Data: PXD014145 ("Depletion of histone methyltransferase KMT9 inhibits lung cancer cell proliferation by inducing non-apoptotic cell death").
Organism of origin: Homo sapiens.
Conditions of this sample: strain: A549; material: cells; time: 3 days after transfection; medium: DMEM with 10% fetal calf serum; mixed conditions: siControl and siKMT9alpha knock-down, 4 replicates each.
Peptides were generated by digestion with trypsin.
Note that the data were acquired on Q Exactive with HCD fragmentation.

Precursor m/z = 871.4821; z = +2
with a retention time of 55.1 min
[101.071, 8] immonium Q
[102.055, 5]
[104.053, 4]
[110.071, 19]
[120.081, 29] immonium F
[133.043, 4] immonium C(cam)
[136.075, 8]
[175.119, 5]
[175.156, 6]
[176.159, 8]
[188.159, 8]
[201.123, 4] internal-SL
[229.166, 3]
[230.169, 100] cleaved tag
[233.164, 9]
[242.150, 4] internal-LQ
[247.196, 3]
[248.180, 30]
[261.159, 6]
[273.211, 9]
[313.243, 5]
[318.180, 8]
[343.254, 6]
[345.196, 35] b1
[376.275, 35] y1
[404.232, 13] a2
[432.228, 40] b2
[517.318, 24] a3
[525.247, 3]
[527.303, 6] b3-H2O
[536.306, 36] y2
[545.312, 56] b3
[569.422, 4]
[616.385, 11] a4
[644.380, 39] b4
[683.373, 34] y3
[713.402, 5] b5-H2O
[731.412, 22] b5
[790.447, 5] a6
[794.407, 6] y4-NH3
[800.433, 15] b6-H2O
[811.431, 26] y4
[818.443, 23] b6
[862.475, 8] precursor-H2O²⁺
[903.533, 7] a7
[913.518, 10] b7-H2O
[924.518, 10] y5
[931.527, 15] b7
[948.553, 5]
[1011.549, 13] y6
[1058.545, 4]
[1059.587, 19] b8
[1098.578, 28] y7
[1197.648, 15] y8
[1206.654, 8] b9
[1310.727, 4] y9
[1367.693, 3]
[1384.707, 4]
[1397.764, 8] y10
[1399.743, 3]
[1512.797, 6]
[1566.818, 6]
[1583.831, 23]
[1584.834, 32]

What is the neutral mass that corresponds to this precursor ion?
Result 1740.950 Da; calc: (m/z − 1.00728) × 2.

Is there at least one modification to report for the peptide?
Yes, namely a TMT 6/10/11-plex tag on the N-terminus, carbamidomethylation on C10 and a TMT 6/10/11-plex tag on K11.

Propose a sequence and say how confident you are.
#1 [TMT6plex]-DSLVSSLQFC[Carbamidomethyl]K[TMT6plex] (confident, 99%)

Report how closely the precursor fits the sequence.
By calculation the m/z is 871.4816, which means an error of +0.6 ppm.

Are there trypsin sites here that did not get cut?
It has none.

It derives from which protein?
Cleavage and polyadenylation specificity factor subunit 2 (CPSF2, Q9P2I0), residues 612 to 622.

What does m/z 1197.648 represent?
m/z 1197.648 is assigned as y8, that is, the last 8 residues (VSSLQFCK), charge 1+.